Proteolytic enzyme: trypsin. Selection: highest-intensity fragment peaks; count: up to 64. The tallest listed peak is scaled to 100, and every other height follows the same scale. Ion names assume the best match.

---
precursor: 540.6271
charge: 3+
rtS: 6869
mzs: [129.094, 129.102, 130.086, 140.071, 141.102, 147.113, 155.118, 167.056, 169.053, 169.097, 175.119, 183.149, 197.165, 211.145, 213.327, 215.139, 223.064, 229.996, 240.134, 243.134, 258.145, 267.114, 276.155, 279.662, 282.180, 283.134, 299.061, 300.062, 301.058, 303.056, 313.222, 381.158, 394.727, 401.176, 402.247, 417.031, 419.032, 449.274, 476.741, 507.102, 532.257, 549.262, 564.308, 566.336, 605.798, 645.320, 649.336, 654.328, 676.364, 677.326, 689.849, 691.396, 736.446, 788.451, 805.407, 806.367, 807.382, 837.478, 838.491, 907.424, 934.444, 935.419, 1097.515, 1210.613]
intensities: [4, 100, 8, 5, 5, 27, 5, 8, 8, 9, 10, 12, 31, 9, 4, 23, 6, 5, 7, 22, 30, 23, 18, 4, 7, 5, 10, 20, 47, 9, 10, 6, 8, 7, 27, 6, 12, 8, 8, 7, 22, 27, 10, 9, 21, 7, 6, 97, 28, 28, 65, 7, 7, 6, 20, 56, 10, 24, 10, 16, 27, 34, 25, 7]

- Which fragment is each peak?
  175.119 = y1+ +R; 402.247 = y3+ +QV; 676.364 = y5+ +HH; 805.407 = y6+ +E; 934.444 = y7+ +E; 1097.515 = y8+ +Y; 549.262 = y8++; 605.798 = y9++ +L; 654.328 = y10++ +P; 689.849 = y11++ +A; 313.222 = b3+ +KIA; 645.320 = y10-H2O++; 282.180 = internal IAP

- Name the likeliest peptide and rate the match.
  KIAPLYEEHHQVR
Confidence in the match: confident

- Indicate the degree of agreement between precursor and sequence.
  The error is +0.9 ppm relative to the theoretical m/z of 540.6266.

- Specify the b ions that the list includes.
  b3.

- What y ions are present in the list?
  y1, y3, y5, y6, y7, y8, y9, y10 and y11.